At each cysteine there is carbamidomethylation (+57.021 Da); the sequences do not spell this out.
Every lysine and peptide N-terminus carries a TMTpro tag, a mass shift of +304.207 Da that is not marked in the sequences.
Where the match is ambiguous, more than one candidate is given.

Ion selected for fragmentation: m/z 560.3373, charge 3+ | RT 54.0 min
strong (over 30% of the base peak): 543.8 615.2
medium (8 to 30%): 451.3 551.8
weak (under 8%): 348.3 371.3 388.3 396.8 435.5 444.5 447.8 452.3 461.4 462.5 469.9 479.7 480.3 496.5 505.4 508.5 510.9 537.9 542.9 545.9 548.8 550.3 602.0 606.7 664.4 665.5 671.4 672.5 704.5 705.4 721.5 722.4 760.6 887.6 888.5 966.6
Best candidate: GVPLSEAGNVK [99%]
Modifications: only the fixed ones | Error: -0.6 ppm | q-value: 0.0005 | Source protein: WASP homolog-associated protein with actin, membranes and microtubules (WHAMM, Q8TF30) | Residues: 595-605 | Taxon: Homo sapiens
Matched peaks:
ion	m/z
b(10)++	615.2
y(1)	451.3
y(1) 13C	452.3
b(8)++	508.5
b(7)++	479.7
y(2)	550.3
b(6)++	444.5
y(4)-NH3	704.5

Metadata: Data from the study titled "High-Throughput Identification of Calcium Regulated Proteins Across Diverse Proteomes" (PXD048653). Source organism: Homo sapiens. Protein cleavage by trypsin. Setup: Orbitrap Eclipse, CID. Low-resolution MS/MS; allow 0.5 m/z on fragment masses.